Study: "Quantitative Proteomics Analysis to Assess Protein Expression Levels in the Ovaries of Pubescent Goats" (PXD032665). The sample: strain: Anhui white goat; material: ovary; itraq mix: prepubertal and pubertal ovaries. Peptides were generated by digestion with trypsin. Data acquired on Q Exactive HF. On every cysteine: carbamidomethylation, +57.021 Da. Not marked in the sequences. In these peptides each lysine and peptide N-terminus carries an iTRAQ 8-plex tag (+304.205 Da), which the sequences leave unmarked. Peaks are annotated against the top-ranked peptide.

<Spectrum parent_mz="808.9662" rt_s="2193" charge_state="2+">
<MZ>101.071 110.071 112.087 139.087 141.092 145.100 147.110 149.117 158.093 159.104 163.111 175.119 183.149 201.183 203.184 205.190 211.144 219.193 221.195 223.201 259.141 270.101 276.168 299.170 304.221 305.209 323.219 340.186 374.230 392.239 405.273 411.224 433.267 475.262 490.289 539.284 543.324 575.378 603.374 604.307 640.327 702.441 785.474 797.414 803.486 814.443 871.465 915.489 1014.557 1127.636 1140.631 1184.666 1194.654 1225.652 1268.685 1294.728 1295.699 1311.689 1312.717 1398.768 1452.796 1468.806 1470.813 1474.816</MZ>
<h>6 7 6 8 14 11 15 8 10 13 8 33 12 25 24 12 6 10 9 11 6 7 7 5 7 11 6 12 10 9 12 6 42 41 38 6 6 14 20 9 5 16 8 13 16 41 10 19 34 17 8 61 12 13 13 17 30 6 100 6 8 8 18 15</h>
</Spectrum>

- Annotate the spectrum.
  101.071 → imm. Q
112.087 → imm. R-NH3
158.093 → y1-NH3
175.119 → y1
183.149 → internal PI-CO
211.144 → internal PI
259.141 → y2-NH3
276.168 → y2
340.186 → internal PIE
405.273 → a1
411.224 → internal PIEA
433.267 → b1
475.262 → y4
490.289 → b2
539.284 → internal PIEAQ
575.378 → a3
603.374 → b3
604.307 → y5
640.327 → internal PIEAQT
702.441 → b4
785.474 → b5-H2O
797.414 → y7-NH3
803.486 → b5
814.443 → y7
915.489 → y8
1014.557 → y9
1127.636 → y10
1184.666 → y11

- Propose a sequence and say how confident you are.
  QGIVTPIEAQTR
ID confidence: 99%